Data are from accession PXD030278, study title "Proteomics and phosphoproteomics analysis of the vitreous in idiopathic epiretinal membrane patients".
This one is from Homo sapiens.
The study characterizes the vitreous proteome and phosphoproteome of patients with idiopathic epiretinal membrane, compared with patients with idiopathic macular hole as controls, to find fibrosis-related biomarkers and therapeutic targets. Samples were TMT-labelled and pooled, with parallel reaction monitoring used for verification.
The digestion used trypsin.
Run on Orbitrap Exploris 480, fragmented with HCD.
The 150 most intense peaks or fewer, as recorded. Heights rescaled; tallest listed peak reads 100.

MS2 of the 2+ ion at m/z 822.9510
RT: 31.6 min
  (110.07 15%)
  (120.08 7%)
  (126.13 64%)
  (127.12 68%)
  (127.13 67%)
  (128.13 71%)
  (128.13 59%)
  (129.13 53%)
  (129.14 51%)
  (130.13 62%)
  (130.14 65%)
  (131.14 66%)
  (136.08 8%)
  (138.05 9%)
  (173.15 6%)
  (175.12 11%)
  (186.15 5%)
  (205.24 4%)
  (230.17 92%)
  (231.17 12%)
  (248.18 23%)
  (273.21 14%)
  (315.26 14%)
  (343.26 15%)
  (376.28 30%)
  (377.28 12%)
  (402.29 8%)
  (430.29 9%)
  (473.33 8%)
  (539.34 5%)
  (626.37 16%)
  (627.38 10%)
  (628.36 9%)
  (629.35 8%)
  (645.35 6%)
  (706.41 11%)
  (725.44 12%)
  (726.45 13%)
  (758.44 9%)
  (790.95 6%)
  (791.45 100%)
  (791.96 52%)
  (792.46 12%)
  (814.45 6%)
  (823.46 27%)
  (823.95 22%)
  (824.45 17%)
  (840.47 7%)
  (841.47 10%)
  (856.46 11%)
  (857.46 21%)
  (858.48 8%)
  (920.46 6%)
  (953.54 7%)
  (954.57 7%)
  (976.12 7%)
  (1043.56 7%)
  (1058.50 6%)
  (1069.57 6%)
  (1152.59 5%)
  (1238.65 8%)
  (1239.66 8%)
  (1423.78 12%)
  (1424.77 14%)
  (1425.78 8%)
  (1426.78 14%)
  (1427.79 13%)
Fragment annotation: reporter ion 126.13, reporter ion 127.12, reporter ion 127.13, reporter ion 128.13, reporter ion 128.13, reporter ion 129.13, reporter ion 129.14, reporter ion 130.13, reporter ion 130.14, reporter ion 131.14, imm Y 136.08, whole tag 230.17, whole tag isotope 231.17, a1 315.26, b1 343.26, y1 376.28, y1 isotope 377.28, a2 402.29, b2 430.29, y2 539.34, y3 626.37, y3 isotope 627.38, b4-CH4SO 628.36, y4 725.44, precursor-NH3 2+ 814.45, y5 840.47, b6-CH4SO 856.46, b6 920.46, y9-CH4SO 1238.65, y9-CH4SO isotope 1239.66
Putative peptide: (+229.16)-LSM(+15.99)DIDVSYK(+229.16)
Certainty: 99%
Modifications: a TMT 6/10/11-plex tag on the N-terminus, oxidation on M3 and a TMT 6/10/11-plex tag on K10
Molecular formula: C67[13C]8H123N13[15N]2O23S
Precursor mass error: +1.7 ppm
Cleavages seen: 7 of 9
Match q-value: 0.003
Protein match: Complement C5 (C5, P01031)
Protein positions: 1309-1318
Protein's organism: Homo sapiens
Measured neutral mass: 1643.887 Da
Order taken from the database: M3-I5